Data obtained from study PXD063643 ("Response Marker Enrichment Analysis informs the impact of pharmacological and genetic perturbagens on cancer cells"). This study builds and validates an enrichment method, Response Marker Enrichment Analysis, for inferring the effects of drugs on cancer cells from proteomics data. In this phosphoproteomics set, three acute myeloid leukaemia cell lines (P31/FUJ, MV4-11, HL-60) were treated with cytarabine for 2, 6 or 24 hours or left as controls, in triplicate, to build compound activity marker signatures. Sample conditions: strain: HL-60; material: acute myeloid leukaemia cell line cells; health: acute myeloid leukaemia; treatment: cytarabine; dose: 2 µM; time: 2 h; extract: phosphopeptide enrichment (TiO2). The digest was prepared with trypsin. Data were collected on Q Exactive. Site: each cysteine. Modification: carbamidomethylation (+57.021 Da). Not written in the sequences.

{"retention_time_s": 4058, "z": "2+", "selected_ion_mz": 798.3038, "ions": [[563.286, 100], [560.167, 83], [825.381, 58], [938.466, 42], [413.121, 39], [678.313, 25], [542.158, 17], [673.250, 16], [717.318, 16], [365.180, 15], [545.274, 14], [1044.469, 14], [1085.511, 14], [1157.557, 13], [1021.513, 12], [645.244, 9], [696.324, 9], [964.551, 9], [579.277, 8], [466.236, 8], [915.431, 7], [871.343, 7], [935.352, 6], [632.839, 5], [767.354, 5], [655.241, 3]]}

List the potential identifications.
[+42.0106]-S[+79.9663]GDEM[+15.9949]IFDPTMSK (99%)

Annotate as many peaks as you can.
mz,ion
466.24,y_4
545.27,y_5-H2O
560.17,b_5-H3PO4
563.29,y_5
673.25,b_6-H3PO4
678.31,y_6
825.38,y_7
935.35,b_8-H3PO4
938.47,y_8
1085.51,y_9